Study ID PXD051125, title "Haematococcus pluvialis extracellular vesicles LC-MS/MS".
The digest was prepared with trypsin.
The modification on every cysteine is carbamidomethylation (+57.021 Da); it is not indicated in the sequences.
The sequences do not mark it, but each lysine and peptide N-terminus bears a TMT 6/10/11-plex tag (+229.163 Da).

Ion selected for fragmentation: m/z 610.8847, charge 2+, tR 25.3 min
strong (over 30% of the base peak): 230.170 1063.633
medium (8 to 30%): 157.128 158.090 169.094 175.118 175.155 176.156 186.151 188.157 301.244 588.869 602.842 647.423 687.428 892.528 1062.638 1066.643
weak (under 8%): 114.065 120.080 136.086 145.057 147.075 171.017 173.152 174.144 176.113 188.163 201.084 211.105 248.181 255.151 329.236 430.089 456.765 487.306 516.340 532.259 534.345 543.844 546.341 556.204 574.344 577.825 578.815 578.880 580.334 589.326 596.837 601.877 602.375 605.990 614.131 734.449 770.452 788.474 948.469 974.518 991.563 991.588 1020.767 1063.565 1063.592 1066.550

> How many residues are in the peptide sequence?
The peptide is 8 residues long.

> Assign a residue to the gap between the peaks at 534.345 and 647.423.
The spacing of 113.078 matches leucine or isoleucine (L/I), whose residue mass is 113.084.

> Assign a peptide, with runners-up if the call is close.
VGTSLTGK (prob. 0.95)

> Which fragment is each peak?
  230.170 cleaved tag
  892.528 y7
  301.244 a1
  647.423 y4
  687.428 b5
  734.449 y5
  602.375 precursor-NH3++
  329.236 b1
  601.877 precursor-H2O++
  574.344 b4
  788.474 b6
  770.452 b6-H2O
  546.341 a4
  534.345 y3
  487.306 b3
  516.340 y3-H2O

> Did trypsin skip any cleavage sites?
Zero missed sites.

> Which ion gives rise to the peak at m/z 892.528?
You are looking at y7 at m/z 892.528, which corresponds to the last 7 residues (GTSLTGK), charge 1+.

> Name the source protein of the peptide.
D-3-phosphoglycerate dehydrogenase (HaLaN_08474, A0A699YT13, Haematococcus lacustris), residues 120 to 127 (other genes whose proteins hold it: 1).